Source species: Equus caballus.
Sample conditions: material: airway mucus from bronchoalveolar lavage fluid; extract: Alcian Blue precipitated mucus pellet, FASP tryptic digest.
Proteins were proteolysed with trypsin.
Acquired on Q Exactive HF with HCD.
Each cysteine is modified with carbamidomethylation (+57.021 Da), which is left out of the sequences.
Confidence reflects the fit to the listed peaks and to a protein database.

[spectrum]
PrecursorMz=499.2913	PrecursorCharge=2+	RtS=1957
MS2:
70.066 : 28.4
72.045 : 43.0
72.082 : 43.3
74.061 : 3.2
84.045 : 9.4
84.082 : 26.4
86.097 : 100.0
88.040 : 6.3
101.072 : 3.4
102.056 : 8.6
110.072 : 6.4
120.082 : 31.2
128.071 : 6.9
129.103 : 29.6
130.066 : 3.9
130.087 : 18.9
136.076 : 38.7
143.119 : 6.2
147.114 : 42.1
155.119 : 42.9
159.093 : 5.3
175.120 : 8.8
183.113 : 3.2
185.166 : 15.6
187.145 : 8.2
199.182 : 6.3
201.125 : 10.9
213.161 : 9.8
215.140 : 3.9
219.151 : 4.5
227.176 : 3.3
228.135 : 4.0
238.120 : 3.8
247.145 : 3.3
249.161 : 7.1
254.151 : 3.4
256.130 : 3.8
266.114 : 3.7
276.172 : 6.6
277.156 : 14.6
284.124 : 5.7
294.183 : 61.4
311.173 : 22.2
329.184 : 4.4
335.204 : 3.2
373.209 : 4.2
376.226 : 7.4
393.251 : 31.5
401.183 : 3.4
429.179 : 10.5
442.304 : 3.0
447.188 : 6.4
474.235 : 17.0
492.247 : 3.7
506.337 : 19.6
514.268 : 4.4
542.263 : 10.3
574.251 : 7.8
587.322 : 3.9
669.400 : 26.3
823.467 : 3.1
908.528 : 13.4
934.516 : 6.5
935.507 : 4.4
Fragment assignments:
147.114  y1
393.251  y3
506.337  y4
669.400  y5
335.204  y5++
329.184  b4
492.247  b5
129.103  y1-H2O
130.087  y1-NH3
376.226  y3-NH3
311.173  b4-H2O
474.235  b5-H2O
587.322  b6-H2O
74.061  a1
219.151  internal FV-CO
228.135  internal GGL
247.145  internal FV
249.161  internal LY-CO
277.156  internal LY
72.082  immonium V
84.082  immonium K-NH3
86.097  immonium L/I
120.082  immonium F
136.076  immonium Y
Potential peptides:
- TGGLYIFVK (70%)
- TGGLYIVFK (25%)